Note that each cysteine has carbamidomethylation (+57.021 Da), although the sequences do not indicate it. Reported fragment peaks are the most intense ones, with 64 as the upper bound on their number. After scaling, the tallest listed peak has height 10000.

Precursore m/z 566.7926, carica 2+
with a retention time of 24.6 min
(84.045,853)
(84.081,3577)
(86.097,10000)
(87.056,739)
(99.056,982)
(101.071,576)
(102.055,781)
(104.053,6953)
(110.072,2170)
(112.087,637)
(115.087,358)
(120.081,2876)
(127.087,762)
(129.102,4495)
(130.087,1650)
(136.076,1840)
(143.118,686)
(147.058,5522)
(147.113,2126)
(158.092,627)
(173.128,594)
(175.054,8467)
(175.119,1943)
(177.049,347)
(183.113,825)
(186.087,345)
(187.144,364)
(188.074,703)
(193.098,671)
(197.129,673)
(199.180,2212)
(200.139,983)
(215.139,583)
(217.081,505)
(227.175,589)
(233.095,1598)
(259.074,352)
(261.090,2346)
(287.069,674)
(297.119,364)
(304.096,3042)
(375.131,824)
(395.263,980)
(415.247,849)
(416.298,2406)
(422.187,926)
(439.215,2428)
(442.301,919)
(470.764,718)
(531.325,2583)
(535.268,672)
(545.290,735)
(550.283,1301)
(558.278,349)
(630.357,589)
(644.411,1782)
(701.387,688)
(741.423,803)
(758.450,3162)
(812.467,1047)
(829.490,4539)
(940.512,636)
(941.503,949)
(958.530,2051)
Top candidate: (carb)-MEANIDRIK [0.99]
Modified residues: carbamylation on the N-terminus | Calculated monoisotopic mass: 1131.5706 Da | Intensity explained: 67% | Bonds covered: 7 of 8 | Protein match: Guanine nucleotide-binding protein G(I)/G(S)/G(O) subunit gamma-2 (GNG2, P59768) | Location: 21-29 | Taxon: Homo sapiens | Order not fixed by the main ion series: R7-I8
Peak annotations: 84.045 -> imm(E-H2O), 84.081 -> imm(K-NH3), 86.097 -> imm(L/I), 87.056 -> imm(N), 102.055 -> imm(E), 104.053 -> imm(M), 112.087 -> imm(R-NH3), 129.102 -> y1-H2O, 130.087 -> y1-NH3, 147.058 -> a1, 147.113 -> y1, 158.092 -> int. AN-CO, 175.054 -> b1, 186.087 -> int. AN, 304.096 -> b2, 375.131 -> b3, 415.247 -> y7++, 416.298 -> y3, 470.764 -> y8-H2O++, 531.325 -> y4, 558.278 -> parent-NH3++, 644.411 -> y5, 741.423 -> y6-NH3, 758.450 -> y6, 812.467 -> y7-NH3, 829.490 -> y7, 940.512 -> y8-H2O, 941.503 -> y8-NH3, 958.530 -> y8

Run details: The sample is from Homo sapiens. Conditions of this sample: material: lung tissue; clinical group: lung squamous cell carcinoma tumor; method: label-free LC-MS/MS, Q Exactive, basic reversed-phase fractionation; fraction: bRPLC fraction 06. Protease for the digest: trypsin. Fragment ions were generated by HCD.